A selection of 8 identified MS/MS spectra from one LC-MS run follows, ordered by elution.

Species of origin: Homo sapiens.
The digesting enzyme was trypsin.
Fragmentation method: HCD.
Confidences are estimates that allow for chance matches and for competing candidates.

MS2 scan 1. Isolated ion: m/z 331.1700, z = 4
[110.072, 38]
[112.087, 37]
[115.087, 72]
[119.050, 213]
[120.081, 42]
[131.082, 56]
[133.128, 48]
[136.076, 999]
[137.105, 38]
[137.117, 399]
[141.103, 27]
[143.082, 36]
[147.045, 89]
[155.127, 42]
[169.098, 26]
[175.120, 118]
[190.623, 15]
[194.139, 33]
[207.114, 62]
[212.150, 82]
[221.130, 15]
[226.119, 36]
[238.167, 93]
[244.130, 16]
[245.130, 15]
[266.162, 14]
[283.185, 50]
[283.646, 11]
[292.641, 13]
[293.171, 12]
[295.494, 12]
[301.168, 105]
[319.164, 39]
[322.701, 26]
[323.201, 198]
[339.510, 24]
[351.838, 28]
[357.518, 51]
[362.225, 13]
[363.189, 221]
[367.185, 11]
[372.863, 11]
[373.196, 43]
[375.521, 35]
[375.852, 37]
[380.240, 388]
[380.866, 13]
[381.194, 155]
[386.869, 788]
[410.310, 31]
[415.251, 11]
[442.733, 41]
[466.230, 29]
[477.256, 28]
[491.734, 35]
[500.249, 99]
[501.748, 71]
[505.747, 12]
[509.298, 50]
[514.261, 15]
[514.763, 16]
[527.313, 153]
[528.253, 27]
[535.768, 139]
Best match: YAADRNHYRR (good)
Precursor error: +5.5 ppm; Organism: Homo sapiens
Interpreted peaks: 110.072 Imm-H, 112.087 Imm-R-NH3, 115.087 AA-CO internal, 136.076 Imm-Y, 143.082 AA internal, 175.120 y1, 207.114 a2, 301.168 y6^3, 339.510 y7^3, 363.189 y8^3, 373.196 y5^2, 386.869 y9^3, 442.733 y6-NH3^2, 477.256 y3-NH3, 500.249 y7-NH3^2, 535.768 y8-NH3^2

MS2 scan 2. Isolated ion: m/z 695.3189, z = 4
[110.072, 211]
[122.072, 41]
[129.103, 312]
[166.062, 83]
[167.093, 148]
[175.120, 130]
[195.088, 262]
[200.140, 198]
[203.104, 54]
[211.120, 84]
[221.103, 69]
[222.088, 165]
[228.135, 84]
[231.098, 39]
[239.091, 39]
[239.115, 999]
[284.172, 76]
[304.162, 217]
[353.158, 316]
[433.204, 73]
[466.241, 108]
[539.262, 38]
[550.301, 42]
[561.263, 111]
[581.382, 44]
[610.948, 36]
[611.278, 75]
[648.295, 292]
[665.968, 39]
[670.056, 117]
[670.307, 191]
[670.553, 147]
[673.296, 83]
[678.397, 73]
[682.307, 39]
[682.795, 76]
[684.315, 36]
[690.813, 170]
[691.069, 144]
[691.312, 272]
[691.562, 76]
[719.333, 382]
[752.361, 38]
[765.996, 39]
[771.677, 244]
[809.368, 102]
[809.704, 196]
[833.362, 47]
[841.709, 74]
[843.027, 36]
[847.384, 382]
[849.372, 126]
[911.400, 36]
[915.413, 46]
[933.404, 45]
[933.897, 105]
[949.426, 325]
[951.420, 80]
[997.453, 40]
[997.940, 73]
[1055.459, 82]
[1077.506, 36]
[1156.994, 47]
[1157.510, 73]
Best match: THNIGFDKDSC[Carbamidomethyl]HSTTKTEASQEER (firm)
Precursor error: +5.5 ppm; Organism: Homo sapiens
Interpreted peaks: 110.072 Imm-H, 175.120 y1, 200.140 NI-CO internal, 203.104 TT internal, 211.120 a2, 221.103 b2-H2O, 228.135 NI internal, 231.098 TE internal, 239.115 b2, 304.162 y2, 353.158 b3, 433.204 y3, 466.241 b4, 539.262 y9^2, 561.263 y4, 648.295 y5, 670.056 y23^4, 670.307 y23^4 M+1, 670.553 y23^4 M+2, 690.813 parent-H2O^4, 691.069 parent-NH3^4, 719.333 y6, 752.361 y13^2, 771.677 y20^3, 809.368 y21^3, 809.704 y21^3 M+1, 847.384 y22^3, 915.413 b16^2, 933.404 y16^2, 949.426 y8, 997.453 y17^2, 1077.506 y9, 1156.994 y20^2

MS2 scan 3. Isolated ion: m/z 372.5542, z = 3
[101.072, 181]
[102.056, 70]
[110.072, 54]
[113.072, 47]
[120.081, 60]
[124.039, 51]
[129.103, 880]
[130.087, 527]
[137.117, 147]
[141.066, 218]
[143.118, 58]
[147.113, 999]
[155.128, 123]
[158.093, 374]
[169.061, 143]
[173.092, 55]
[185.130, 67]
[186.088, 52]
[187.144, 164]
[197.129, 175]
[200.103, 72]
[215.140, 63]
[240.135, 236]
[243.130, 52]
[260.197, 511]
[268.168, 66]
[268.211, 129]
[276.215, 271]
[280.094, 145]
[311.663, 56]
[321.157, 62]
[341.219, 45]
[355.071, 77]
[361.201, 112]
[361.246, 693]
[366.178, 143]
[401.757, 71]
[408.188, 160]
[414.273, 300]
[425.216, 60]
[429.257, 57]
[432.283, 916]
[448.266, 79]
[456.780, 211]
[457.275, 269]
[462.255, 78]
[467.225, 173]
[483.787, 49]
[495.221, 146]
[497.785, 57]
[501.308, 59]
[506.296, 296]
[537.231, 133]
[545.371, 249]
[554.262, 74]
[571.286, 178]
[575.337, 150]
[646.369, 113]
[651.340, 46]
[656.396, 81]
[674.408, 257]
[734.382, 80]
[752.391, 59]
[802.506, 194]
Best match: NAQKEIATLK (firm)
Precursor error: +5.5 ppm; Organism: Homo sapiens
Interpreted peaks: 101.072 Imm-Q, 102.056 Imm-E, 129.103 y1-H2O, 130.087 y1-NH3, 147.113 y1, 158.093 a2, 169.061 b2-NH3, 173.092 AT internal, 185.130 IA internal, 186.088 b2, 187.144 TL-CO internal, 197.129 TL-H2O internal, 200.103 AQ internal, 215.140 TL internal, 260.197 y2, 361.246 y3, 401.757 y7^2, 414.273 y4-H2O, 425.216 b4-NH3, 432.283 y4, 456.780 y8-H2O^2, 457.275 y8-NH3^2, 501.308 y9^2, 545.371 y5, 554.262 b5-NH3, 571.286 b5, 656.396 y6-H2O, 674.408 y6, 802.506 y7

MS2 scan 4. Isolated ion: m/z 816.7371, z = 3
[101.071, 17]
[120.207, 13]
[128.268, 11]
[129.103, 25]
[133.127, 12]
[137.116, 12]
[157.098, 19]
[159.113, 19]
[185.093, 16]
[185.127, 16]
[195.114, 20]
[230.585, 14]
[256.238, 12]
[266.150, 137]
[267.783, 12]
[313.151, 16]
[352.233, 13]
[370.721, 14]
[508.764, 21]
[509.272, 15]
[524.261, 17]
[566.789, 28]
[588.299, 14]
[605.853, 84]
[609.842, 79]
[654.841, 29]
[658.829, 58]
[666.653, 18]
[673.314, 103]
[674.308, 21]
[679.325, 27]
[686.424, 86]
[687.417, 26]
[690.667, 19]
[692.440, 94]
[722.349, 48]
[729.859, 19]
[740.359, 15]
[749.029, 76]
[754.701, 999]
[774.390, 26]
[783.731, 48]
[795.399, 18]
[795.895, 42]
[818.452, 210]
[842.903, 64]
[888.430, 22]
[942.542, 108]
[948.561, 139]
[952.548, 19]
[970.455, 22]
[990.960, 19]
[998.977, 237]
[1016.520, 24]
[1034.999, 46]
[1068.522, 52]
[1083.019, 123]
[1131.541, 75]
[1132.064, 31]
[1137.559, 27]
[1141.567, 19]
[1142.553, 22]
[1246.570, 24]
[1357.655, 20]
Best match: VSPPAPGSAPETPEDKSKPC[Carbamidomethyl]GSPR (good)
Precursor error: +5.9 ppm; Organism: Homo sapiens
Interpreted peaks: 159.113 a2, 266.150 b3-H2O, 313.151 APGS internal, 508.764 y9^2, 673.314 y6, 679.325 y12^2, 722.349 y21^3, 729.859 y13^2, 754.701 y22^3, 842.903 y15^2, 888.430 y8, 998.977 y19^2, 1016.520 y9, 1083.019 y21^2, 1131.541 y10, 1137.559 b23^2, 1357.655 y12

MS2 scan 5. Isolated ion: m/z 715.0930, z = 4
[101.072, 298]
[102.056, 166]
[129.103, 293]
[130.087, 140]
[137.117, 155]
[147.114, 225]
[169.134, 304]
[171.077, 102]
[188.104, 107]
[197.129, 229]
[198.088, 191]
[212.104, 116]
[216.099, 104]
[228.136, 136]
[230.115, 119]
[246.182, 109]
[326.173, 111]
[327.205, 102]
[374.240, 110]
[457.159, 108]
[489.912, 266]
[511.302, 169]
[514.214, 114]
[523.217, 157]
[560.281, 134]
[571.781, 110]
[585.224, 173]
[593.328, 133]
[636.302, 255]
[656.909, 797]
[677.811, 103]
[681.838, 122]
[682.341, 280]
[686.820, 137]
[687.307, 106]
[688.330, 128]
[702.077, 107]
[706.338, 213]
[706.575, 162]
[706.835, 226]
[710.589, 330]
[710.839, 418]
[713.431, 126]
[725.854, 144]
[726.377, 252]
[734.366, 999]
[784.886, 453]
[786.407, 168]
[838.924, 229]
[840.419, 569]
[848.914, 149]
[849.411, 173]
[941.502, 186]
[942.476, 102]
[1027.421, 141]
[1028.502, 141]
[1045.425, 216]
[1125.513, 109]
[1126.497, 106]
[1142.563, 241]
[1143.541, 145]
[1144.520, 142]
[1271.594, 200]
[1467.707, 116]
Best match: QSEEQMKNSVQTPVENSTNSQHQVK (firm)
Precursor error: +4.2 ppm; Organism: Homo sapiens
Interpreted peaks: 101.072 a1, 102.056 Imm-E, 129.103 y1-H2O, 130.087 y1-NH3, 147.114 y1, 169.134 PV-CO internal, 188.104 a2, 197.129 PV internal, 198.088 b2-H2O, 212.104 QT-H2O internal, 216.099 b2, 228.136 VQ internal, 230.115 QT internal, 246.182 y2, 326.173 PVE internal, 374.240 y3, 457.159 b4-NH3, 489.912 y13^3, 511.302 y4, 523.217 b9-NH3^2, 571.781 y10^2, 585.224 b5-NH3, 636.302 y11^2, 686.820 b12-H2O^2, 687.307 b12-NH3^2, 710.589 parent-H2O^4, 710.839 parent-NH3^4, 725.854 y13-NH3^2, 726.377 y6, 734.366 y13^2, 784.886 y14^2, 840.419 y7, 848.914 y15^2, 849.411 y15^2 M+1, 1028.502 y9, 1045.425 b9-NH3, 1125.513 y10-NH3, 1142.563 y10, 1271.594 y11, 1467.707 y13

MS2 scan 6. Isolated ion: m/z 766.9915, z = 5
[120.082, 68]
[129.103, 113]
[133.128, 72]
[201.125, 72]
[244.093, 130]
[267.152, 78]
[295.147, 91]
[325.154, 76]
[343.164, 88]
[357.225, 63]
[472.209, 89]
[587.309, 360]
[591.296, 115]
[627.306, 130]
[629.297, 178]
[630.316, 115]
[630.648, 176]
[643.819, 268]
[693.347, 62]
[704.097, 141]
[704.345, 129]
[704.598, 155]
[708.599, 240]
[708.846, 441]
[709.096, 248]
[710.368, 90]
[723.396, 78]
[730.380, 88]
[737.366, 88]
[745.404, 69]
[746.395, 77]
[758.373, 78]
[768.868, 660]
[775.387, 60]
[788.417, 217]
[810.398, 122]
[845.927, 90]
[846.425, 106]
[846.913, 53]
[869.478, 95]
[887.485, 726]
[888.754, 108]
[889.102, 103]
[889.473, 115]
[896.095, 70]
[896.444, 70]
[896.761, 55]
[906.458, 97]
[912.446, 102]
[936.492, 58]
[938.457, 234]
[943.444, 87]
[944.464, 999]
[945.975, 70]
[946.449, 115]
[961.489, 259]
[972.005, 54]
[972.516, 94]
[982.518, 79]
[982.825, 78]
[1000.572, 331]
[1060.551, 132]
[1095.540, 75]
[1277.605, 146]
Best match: SKVTVDTGVIPASEEKAETPTAAEDDNEGDKKKKDK (good)
Precursor error: +3.7 ppm; Organism: Homo sapiens
Interpreted peaks: 129.103 y1-H2O, 630.316 y17^3, 630.648 y17^3 M+1, 710.368 y12^2, 788.417 b8, 810.398 y14^2, 845.927 y15^2, 846.425 y15^2 M+1, 869.478 b9-H2O, 887.485 b9, 896.444 y16^2, 944.464 y26^3, 972.005 b19^2, 972.516 b19^2 M+1, 1000.572 b10, 1095.540 y20^2

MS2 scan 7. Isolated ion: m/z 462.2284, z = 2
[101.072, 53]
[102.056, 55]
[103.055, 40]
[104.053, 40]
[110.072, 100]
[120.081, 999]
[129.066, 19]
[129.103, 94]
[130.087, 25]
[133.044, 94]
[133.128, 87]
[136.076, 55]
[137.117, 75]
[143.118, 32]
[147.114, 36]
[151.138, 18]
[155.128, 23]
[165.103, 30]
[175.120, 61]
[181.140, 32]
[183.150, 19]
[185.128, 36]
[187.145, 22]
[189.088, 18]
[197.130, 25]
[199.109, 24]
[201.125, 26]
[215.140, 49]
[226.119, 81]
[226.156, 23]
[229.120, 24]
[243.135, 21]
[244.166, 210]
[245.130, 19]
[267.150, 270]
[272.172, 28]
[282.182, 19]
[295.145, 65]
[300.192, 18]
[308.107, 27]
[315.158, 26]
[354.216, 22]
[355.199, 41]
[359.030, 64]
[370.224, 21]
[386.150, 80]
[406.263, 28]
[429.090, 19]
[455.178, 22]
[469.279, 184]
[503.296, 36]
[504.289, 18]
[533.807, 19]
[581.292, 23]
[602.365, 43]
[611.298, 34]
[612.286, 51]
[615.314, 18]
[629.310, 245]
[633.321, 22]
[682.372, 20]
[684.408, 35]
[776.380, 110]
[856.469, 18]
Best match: FFC[Carbamidomethyl]PQPK (firm)
Precursor error: +5.6 ppm; Organism: Homo sapiens
Interpreted peaks: 101.072 Imm-Q, 120.081 Imm-F, 129.103 y1-H2O, 130.087 y1-NH3, 133.044 Imm-C(cam), 147.114 y1, 226.119 PQ internal, 226.156 y2-H2O, 244.166 y2, 267.150 a2, 295.145 b2, 308.107 FC[Carbamidomethyl] internal, 315.158 y5^2, 354.216 y3-H2O, 355.199 y3-NH3, 386.150 C[Carbamidomethyl]PQ internal, 455.178 b3, 469.279 y4, 612.286 y5-NH3, 629.310 y5, 776.380 y6

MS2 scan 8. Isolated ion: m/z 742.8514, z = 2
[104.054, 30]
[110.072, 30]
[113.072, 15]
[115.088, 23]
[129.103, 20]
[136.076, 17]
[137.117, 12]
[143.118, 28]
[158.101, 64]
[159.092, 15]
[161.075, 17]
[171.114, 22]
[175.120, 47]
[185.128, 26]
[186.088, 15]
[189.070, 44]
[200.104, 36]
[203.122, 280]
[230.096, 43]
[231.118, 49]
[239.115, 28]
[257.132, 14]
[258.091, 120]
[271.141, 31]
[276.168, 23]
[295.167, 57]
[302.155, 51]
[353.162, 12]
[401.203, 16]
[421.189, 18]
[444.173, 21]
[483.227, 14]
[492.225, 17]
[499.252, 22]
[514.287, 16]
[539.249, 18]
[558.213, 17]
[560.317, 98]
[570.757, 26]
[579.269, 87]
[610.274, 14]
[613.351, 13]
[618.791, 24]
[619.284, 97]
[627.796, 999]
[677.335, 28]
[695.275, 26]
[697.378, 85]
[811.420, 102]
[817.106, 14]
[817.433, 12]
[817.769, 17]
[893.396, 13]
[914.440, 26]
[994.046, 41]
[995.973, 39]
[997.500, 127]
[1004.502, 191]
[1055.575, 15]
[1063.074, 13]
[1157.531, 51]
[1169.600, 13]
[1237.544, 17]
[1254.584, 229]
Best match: MVPC[Carbamidomethyl]WNHGNITR (firm)
Precursor error: +4.7 ppm; Organism: Homo sapiens
Interpreted peaks: 104.054 Imm-M, 110.072 Imm-H, 159.092 Imm-W, 175.120 y1, 203.122 a2, 230.096 PC[Carbamidomethyl]-CO internal, 231.118 b2, 258.091 PC[Carbamidomethyl] internal, 276.168 y2, 444.173 PC[Carbamidomethyl]W internal, 499.252 y8^2, 558.213 PC[Carbamidomethyl]WN internal, 560.317 y5, 570.757 y9-NH3^2, 579.269 y9^2, 618.791 y10-H2O^2, 619.284 y10-NH3^2, 627.796 y10^2, 677.335 y11^2, 695.275 PC[Carbamidomethyl]WNH internal, 697.378 y6, 811.420 y7, 997.500 y8, 1157.531 y9, 1254.584 y10